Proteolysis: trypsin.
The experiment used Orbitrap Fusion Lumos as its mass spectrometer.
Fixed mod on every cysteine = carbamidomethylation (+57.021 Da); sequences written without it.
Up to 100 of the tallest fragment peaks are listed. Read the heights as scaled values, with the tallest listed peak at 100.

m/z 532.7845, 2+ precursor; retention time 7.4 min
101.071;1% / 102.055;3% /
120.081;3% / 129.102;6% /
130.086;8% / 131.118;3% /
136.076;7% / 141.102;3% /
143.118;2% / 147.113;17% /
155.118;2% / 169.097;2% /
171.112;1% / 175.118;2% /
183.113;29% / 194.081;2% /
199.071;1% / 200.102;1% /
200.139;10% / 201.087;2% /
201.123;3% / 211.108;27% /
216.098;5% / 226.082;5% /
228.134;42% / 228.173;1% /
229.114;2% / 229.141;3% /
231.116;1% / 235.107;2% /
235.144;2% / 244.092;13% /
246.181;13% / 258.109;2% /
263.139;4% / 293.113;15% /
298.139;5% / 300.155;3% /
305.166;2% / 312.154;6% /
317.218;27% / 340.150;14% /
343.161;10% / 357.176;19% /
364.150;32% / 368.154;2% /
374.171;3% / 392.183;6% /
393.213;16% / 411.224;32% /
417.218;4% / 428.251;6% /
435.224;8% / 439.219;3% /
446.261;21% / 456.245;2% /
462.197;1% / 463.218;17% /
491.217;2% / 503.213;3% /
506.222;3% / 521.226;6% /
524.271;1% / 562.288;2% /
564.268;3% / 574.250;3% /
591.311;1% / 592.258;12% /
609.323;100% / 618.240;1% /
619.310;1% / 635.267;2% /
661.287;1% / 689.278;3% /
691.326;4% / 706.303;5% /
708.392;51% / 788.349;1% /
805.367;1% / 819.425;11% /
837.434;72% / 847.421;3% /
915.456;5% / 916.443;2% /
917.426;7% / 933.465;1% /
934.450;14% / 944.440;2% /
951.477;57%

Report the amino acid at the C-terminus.
Lysine, i.e. K.

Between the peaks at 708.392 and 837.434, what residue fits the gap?
The gap equals 129.042 and corresponds to glutamate (E), which has a residue mass of 129.043.

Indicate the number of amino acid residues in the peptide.
A total of 9 residues.

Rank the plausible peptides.
LNEVYEAVK
Confidence: confident, 99%

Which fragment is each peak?
609.323 = y5 | 837.434 = y7 | 951.477 = y8 | 708.392 = y6 | 228.134 = b2 | 364.150 = int YEA | 317.218 = y3 | 211.108 = b2-NH3 | 446.261 = y4 | 357.176 = b3 | 147.113 = y1 | 463.218 = int VYEA | 293.113 = int YE | 934.450 = y8-NH3 | 340.150 = b3-NH3 | 246.181 = y2 | 244.092 = int NE | 819.425 = y7-H2O | 200.139 = a2 | 343.161 = int NEV | 130.086 = y1-NH3 | 136.076 = imm(Y) | 129.102 = y1-H2O | 521.226 = int EVYE | 428.251 = y4-H2O | 392.183 = int EVY | 216.098 = int NE-CO | 226.082 = int NE-H2O | 263.139 = int VY | 439.219 = b4-NH3 | 300.155 = int EAV | 374.171 = int EVY-H2O | 506.222 = int NEVY | 102.055 = imm(E) | 235.144 = int VY-CO | 201.087 = int EA | 305.166 = y5(2+) | 143.118 = int AV-CO | 456.245 = b4 | 591.311 = y5-H2O | 524.271 = p-NH3(2+) | 933.465 = y8-H2O | 619.310 = b5 | 171.112 = int AV

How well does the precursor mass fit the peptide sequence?
From the calculated m/z, 532.7848, an error of -0.5 ppm follows.

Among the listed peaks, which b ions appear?
b2, b3, b4 and b5.

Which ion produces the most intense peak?
m/z 609.323: y5, the last 5 residues (YEAVK), charge 1+.

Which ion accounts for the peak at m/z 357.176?
Identity of m/z 357.176: b3 - the first 3 residues (LNE), charge 1+.